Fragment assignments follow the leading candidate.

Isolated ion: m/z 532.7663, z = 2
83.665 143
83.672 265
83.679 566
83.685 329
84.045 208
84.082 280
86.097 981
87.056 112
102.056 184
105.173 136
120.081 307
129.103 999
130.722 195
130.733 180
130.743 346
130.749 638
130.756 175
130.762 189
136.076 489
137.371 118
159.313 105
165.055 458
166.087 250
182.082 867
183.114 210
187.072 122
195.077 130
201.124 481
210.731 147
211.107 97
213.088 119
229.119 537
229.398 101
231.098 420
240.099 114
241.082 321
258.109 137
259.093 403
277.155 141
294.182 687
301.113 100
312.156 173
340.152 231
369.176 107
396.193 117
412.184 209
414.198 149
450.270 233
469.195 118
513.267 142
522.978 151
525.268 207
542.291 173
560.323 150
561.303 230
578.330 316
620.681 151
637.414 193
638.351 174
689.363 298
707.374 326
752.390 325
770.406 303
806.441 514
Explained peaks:
* 294.182 = y2
* 806.441 = y7
* 231.098 = a2
* 259.093 = b2
* 707.374 = y6
* 241.082 = b2-H2O
* 578.330 = y5
* 120.081 = Imm-F
* 689.363 = y6-H2O
* 84.082 = Imm-K-NH3
* 166.087 = y1
* 450.270 = y4
* 340.152 = b3-H2O
* 561.303 = y5-NH3
* 84.045 = Imm-E-H2O
* 102.056 = a1
* 414.198 = int VEQG
* 277.155 = y2-NH3
* 469.195 = b4-H2O
Peptide: EEVEQGVKF
Conf.: 99%
Precursor mass error: -0.5 ppm; Share of listed intensity explained: 32%; Backbone bonds with an ion: 6 of 8; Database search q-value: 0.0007; Protein: Transmembrane emp24 domain-containing protein 3 (TMED3, Q9Y3Q3); Measured neutral mass: 1063.518 Da; Order taken from the database: G6-V7

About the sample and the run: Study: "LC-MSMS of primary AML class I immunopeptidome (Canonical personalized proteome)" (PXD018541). The sample was obtained from Homo sapiens. Recorded for this sample: material: xenograft tumor from NSG mouse; clinical group: acute myeloid leukemia; extract: MHC class I peptides. Was there a digestion step? No, the peptides were measured without protease treatment. Mass spectrometer: Q Exactive HF.